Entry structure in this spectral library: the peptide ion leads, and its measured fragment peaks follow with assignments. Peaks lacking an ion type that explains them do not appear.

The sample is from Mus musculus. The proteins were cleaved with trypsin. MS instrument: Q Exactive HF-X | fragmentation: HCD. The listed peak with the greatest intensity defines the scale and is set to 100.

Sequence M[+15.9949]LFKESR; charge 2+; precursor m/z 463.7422
84.045 14 E-H2O immonium
84.081 30 K-NH3 immonium
86.097 56 L/I immonium
102.055 27 E immonium
112.087 14 R-NH3 immonium
120.081 38 F immonium
175.119 100 y(1)
233.132 90 a(2)
261.126 21 b(2)
262.151 41 y(2)
333.682 21 y(5)++
391.194 31 y(3)
431.742 93 precursor-CH4SO++
519.289 37 y(4)
666.354 59 y(5)
Reliability: confident

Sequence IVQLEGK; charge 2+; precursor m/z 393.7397
72.081 23 V immonium
84.045 12 E-H2O immonium
84.081 20 K-NH3 immonium
86.097 100 L/I immonium
101.072 6 Q immonium
102.055 4 E immonium
129.102 27 y(1)-H2O
130.086 14 y(1)-NH3
147.113 17 y(1)
185.165 65 a(2)
186.123 3 y(2)-H2O
204.134 18 y(2)
213.160 13 b(2)
228.134 7 int VQ
242.151 3 int QL
278.658 3 y(5)-H2O++
315.166 9 y(3)-H2O
333.173 11 y(3)
341.219 3 b(3)
371.191 5 int QLE
446.263 10 y(4)
556.307 5 y(5)-H2O
557.294 14 y(5)-NH3
574.323 12 y(5)
673.383 8 y(6)
Reliability: confident